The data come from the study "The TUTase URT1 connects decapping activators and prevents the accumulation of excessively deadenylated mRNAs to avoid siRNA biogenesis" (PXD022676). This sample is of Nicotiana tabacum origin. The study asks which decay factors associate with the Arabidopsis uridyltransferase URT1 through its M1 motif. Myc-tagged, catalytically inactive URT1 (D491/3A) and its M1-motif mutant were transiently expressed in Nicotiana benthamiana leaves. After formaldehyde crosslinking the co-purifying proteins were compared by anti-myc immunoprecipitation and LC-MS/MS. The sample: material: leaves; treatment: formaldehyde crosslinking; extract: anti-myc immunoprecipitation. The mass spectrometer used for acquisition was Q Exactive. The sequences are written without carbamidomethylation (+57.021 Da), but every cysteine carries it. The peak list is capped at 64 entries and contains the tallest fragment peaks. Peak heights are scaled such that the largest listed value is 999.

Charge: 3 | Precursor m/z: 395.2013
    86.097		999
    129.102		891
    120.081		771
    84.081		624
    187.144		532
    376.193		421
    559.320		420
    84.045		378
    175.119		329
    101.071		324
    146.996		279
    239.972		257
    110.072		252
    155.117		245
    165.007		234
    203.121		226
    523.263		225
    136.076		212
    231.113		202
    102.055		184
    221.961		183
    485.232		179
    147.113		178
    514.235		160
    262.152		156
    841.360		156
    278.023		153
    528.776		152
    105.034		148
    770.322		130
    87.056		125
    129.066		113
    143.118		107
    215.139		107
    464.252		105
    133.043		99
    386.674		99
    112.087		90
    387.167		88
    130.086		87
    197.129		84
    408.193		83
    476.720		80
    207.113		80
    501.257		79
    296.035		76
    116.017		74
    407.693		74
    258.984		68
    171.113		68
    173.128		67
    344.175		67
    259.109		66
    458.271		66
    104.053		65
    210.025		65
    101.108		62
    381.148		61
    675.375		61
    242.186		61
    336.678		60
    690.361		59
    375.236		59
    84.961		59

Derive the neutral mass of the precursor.
1182.582 Da, where the mass equals 3 times (m/z − 1.00728).

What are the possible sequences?
TLKASCFNSR, 99%

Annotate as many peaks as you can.
175.119 y1 +R, 262.152 y2 +S, 376.193 y3 +N, 523.263 y4 +F, 770.322 y6 +SC, 841.360 y7 +A, 485.232 y8^2 +K, 215.139 b2 +TL, 476.720 y8-NH3^2, 197.129 b2-H2O, 187.144 a2, 84.081 Imm-K-NH3, 86.097 Imm-L/I, 87.056 Imm-N, 101.108 Imm-K, 112.087 Imm-R-NH3, 120.081 Imm-F, 133.043 Imm-C(cam)